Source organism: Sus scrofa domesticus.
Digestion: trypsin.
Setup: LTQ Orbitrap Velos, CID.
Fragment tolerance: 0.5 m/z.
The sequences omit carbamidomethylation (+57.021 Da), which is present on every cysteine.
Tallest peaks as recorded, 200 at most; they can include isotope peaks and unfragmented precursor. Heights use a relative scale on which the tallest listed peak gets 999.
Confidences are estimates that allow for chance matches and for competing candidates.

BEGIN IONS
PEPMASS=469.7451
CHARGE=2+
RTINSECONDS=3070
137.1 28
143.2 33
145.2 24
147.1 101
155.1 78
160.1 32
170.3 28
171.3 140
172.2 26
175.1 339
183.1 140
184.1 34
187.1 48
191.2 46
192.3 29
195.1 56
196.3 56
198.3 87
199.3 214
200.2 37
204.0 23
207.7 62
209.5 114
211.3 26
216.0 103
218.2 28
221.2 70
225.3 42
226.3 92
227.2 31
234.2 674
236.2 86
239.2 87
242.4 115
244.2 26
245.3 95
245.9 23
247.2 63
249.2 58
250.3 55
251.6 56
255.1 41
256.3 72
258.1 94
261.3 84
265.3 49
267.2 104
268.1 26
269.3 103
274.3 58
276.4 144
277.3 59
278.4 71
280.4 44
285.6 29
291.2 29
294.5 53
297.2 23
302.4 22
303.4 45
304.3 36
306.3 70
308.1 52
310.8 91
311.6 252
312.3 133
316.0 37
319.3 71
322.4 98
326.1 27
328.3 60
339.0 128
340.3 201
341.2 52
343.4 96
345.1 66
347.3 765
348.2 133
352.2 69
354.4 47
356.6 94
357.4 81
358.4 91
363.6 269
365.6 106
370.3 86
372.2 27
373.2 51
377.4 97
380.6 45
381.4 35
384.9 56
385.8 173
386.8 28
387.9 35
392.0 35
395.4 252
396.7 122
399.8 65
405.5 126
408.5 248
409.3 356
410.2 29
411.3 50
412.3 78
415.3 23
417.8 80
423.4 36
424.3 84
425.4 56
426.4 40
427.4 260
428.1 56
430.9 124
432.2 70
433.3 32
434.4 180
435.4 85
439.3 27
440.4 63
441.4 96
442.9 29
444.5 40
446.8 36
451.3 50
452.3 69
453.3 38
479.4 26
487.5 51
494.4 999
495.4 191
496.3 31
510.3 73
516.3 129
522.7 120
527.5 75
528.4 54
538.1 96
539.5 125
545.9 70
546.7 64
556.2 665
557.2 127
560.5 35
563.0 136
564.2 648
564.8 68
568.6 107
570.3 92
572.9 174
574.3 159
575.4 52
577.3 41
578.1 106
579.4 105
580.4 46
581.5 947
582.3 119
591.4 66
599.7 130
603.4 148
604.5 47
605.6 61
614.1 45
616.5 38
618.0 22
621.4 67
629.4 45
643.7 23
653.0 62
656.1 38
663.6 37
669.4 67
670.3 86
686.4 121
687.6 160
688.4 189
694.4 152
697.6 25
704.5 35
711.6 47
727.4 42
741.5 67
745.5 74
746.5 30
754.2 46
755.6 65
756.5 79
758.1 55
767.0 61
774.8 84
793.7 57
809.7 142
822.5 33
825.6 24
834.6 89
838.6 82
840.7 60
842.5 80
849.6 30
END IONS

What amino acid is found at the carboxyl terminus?
K, that is, lysine.

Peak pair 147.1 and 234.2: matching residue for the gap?
Subtraction gives 87.1, which matches the residue mass of serine (S) (87.0).

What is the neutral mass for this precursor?
Multiplying (m/z − 1.00728) by 2 gives a neutral mass of 937.476 Da.

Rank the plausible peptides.
1) EDLSFLSK 99%

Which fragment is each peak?
147.1 (y1) | 234.2 (y2) | 347.3 (y3) | 494.4 (y4) | 581.5 (y5) | 694.4 (y6) | 405.5 (y7^2) | 358.4 (b3) | 340.3 (b3-H2O) | 574.3 (b5-H2O) | 495.4 (y4 isotope) | 575.4 (b5-H2O isotope) | 582.3 (y5 isotope)